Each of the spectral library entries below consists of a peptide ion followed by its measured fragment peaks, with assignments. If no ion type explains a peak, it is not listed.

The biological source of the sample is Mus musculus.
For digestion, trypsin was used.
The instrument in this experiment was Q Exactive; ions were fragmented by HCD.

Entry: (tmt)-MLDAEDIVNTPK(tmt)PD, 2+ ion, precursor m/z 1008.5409
201.123 [2%] "int. LD-CO"
216.098 [1%] "int. NT"
229.119 [2%] "int. LD"
230.170 [100%] "cleaved tag"
231.098 [2%] "y2"
245.077 [2%] "int. ED"
333.216 [15%] "a1"
361.211 [32%] "b1"
427.323 [5%] "int. PK(tmt)-CO"
446.300 [5%] "a2"
455.318 [18%] "int. PK(tmt)"
474.295 [12%] "b2"
538.355 [2%] "int. TPK(tmt)-H2O"
556.366 [5%] "int. TPK(tmt)"
588.356 [2%] "y3"
589.322 [60%] "b3"
660.359 [8%] "b4"
667.397 [1%] "y4-H2O"
670.409 [5%] "int. NTPK(tmt)"
685.408 [33%] "y4"
761.408 [3%] "a5"
786.456 [6%] "y5"
789.401 [9%] "b5"
882.485 [1%] "y6-H2O"
883.475 [2%] "y6-NH3"
884.984 [2%] "b12-NH3++"
886.416 [2%] "b6-H2O"
893.492 [8%] "b12++"
900.498 [7%] "y6"
904.428 [51%] "b6"
989.518 [2%] "a7"
999.564 [4%] "y7"
1000.034 [2%] "prec-NH3++"
1017.513 [17%] "b7"
1112.650 [2%] "y8"
1116.581 [9%] "b8"
1230.625 [6%] "b9"
1313.664 [2%] "b10-H2O"
1331.676 [2%] "b10"
1427.748 [2%] "y11"
1428.749 [2%] "y11 isotope"
Reliability: 0.99